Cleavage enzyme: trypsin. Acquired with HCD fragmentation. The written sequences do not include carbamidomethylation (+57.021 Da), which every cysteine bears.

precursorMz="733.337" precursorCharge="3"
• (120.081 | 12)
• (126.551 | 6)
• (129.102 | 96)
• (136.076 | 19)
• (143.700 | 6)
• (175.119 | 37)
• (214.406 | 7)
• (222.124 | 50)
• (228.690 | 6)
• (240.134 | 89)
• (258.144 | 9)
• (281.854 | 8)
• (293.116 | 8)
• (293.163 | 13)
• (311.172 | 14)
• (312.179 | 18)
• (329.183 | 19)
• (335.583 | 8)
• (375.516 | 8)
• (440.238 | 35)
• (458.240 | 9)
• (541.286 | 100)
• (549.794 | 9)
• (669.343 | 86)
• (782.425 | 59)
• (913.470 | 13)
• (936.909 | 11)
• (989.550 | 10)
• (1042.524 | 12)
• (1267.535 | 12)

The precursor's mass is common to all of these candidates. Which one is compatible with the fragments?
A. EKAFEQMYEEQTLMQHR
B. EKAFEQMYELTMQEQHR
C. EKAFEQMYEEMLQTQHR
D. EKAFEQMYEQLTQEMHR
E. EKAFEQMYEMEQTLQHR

The peptide is EKAFEQMYEEMLQTQHR (C). Ion matches (b and y): 7 for A, 6 for B, 10 for C, 5 for D and 7 for E.

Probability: 0.99
Marked peaks: 120.081 [imm(F)]; 136.076 [imm(Y)]; 175.119 [y1]; 240.134 [b2-H2O]; 258.144 [b2]; 293.116 [int YE]; 311.172 [b3-H2O]; 312.179 [y2]; 329.183 [b3]; 440.238 [y3]; 458.240 [b4-H2O]; 541.286 [y4]; 669.343 [y5]; 782.425 [y6]; 913.470 [y7]; 1042.524 [y8]; 1267.535 [b10-H2O]